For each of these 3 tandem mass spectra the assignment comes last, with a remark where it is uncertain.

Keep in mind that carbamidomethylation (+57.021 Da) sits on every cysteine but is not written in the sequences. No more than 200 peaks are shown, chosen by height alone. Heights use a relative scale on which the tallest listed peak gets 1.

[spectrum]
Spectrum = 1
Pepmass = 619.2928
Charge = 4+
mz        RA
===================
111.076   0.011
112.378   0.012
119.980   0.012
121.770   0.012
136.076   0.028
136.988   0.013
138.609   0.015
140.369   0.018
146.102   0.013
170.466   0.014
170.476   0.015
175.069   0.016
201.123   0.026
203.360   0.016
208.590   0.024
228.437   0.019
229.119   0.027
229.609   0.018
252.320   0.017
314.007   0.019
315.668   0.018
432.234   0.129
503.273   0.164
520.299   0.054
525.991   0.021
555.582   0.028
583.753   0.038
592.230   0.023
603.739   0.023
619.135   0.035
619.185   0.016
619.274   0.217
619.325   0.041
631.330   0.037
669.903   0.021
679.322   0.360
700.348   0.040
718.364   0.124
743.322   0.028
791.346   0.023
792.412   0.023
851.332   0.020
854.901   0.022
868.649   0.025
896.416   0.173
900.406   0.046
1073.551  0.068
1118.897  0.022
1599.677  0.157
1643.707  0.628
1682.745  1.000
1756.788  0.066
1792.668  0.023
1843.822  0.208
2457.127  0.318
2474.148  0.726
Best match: RFQAQSLGTTYIYDIPEMFR with a calcium ion in place of two protons (+37.947 Da) (unlocalised), possible
Observed mass: 2473.142 Da
Matched peaks: 136.076 imm(Y), 201.123 int SL, 432.234 b3, 503.273 b4, 631.330 b5, 679.322 y5, 700.348 b6-H2O, 718.364 b6, 743.322 y11 2+, 792.412 y6, 1643.707 y13, 1682.745 b14, 1756.788 y14, 1843.822 y15, 2474.148 p

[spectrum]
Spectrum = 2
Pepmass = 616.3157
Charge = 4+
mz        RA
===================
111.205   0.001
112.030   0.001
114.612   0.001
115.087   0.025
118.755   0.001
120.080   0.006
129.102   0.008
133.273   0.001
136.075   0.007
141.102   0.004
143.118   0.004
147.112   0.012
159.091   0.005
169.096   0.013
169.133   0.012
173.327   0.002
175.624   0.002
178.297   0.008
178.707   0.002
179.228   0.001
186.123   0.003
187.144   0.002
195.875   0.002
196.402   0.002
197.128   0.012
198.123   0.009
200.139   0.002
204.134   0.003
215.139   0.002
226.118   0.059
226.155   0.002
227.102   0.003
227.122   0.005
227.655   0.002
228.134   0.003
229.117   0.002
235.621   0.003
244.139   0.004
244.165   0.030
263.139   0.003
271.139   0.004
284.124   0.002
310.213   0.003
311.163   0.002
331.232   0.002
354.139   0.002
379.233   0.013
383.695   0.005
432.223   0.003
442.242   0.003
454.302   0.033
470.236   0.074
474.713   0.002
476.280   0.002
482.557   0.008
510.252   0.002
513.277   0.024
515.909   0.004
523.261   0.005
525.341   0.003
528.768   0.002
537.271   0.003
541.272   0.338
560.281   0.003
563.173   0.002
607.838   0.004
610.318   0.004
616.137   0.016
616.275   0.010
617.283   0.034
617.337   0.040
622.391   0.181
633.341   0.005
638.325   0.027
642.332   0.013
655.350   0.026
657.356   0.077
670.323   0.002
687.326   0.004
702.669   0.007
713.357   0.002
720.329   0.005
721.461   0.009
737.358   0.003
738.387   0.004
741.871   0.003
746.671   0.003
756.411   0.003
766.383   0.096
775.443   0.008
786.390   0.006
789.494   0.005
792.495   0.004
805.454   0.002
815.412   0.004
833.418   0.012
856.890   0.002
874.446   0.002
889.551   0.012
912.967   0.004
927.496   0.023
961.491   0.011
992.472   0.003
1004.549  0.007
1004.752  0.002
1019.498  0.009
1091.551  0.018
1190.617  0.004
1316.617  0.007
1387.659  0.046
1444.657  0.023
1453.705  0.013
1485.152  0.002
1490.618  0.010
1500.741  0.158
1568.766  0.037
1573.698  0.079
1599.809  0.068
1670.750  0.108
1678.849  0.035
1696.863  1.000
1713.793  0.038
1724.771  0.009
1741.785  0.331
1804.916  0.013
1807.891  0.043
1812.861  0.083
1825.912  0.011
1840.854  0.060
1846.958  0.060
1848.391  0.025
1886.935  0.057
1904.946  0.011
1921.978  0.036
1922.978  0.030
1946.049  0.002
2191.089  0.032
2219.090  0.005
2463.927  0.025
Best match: RSPEAPQPVIAMEEPAVPAPLPK plus a calcium ion in place of two protons (+37.947 Da), site not determined, probable
Observed mass: 2461.234 Da
Matched peaks: 129.102 y1-H2O, 141.102 int AP-CO, 147.112 y1, 169.096 int AP, 169.133 int PV-CO, 197.128 int PV, 198.123 int PQ-CO, 226.118 int PQ, 226.155 y2-H2O, 227.102 int PE, 227.122 int PQ M+1, 227.655 y4 2+, 235.621 b4 2+, 244.139 b2, 244.165 y2, 271.139 b5 2+, 310.213 int PVI, 379.233 int PAPL, 383.695 b7 2+, 432.223 b8 2+, 442.242 a4, 454.302 y4, 470.236 b4, 513.277 a5, 523.261 b5-H2O, 525.341 y5, 528.768 y10 2+, 541.272 b5, 622.391 y6, 638.325 b6, 721.461 y7, 738.387 a7, 741.871 y14-H2O 2+, 766.383 b7, 792.495 y8, 889.551 y9, 912.967 y17 2+, 961.491 y18 2+, 1316.617 y12, 1387.659 y13, 1500.741 y14, 1573.698 b14, 1599.809 y15, 1670.750 b15, 1678.849 y16-H2O, 1696.863 y16, 1713.793 a16, 1724.771 b16-NH3, 1741.785 b16, 1807.891 y17-NH3, 1812.861 a17, 1840.854 b17, 1904.946 y18-NH3, 1921.978 y18, 1922.978 y18 M+1, 2191.089 a21, 2219.090 b21

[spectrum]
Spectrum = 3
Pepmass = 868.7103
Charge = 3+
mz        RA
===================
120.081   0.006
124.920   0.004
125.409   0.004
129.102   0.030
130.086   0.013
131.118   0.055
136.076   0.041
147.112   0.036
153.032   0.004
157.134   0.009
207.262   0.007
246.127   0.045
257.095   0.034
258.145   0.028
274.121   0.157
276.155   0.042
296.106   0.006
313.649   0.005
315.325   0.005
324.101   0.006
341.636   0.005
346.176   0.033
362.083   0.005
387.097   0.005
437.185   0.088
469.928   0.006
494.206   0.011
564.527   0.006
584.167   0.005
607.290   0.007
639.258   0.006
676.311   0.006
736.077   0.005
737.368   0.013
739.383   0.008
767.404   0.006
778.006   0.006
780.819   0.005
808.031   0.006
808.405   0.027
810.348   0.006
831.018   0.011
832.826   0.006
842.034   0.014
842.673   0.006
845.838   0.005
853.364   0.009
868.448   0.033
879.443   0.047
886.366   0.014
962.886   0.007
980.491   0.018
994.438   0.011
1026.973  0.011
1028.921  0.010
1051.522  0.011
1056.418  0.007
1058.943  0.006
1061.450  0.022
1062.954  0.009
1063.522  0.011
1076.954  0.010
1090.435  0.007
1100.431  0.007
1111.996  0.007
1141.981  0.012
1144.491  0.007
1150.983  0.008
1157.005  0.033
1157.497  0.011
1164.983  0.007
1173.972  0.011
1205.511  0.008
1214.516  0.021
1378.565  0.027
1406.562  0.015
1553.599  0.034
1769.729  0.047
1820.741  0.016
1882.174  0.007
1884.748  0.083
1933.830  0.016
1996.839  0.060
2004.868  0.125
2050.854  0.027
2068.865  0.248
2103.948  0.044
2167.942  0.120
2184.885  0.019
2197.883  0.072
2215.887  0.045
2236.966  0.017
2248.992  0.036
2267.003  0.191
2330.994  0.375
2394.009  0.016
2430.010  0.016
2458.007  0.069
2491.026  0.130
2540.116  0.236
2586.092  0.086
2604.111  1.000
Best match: LCYVALDFEQEM(+15.99)ATAASSSSLEK with a calcium ion in place of two protons (+37.947 Da); the site is not settled, probable
Observed mass: 2603.109 Da
Matched peaks: 120.081 imm(F), 129.102 y1-H2O, 130.086 y1-NH3, 136.076 imm(Y), 147.112 y1, 246.127 a2, 258.145 y2-H2O, 274.121 b2, 276.155 y2, 296.106 int CY-CO, 324.101 int CY, 437.185 b3, 494.206 int CYVA, 607.290 b5, 737.368 y7, 808.405 y8, 831.018 y22 3+, 879.443 y9, 980.491 y10, 1051.522 y11, 1157.005 y21-H2O 2+, 1378.565 a11, 1406.562 b11, 1553.599 b12, 1769.729 y16, 1820.741 y17-CH4SO, 1884.748 y17, 1933.830 y18-CH4SO, 2004.868 y19-CH4SO, 2050.854 y19-H2O, 2068.865 y19, 2103.948 y20-CH4SO, 2167.942 y20, 2197.883 b20-H2O, 2215.887 b20, 2267.003 y21-CH4SO, 2330.994 y21, 2394.009 b22-CH4SO, 2430.010 a22, 2458.007 b22, 2491.026 y22, 2604.111 p

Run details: Sample: Homo sapiens. Peptides were produced with trypsin as the protease. Analysis was carried out on Orbitrap Fusion Lumos. Fragment m/z values are singly charged equivalents where a charge could be assigned, and as recorded otherwise.